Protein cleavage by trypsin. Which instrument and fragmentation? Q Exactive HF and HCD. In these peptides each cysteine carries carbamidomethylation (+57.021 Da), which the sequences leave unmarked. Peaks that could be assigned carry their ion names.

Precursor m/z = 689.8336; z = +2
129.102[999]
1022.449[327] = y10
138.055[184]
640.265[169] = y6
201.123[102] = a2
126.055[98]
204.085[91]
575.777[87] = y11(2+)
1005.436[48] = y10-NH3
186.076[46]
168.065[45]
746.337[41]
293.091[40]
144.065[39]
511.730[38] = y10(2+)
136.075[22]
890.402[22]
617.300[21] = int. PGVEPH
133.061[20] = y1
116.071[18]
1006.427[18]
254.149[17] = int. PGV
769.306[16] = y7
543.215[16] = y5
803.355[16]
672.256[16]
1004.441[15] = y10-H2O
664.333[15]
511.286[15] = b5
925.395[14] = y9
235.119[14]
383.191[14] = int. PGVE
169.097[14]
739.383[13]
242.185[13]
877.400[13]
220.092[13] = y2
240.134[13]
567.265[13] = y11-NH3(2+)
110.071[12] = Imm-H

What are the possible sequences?
DIKPGVEPHEGSN (0.99)

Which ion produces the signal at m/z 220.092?
m/z 220.092 represents y2, namely the last 2 residues (SN), charge 1+.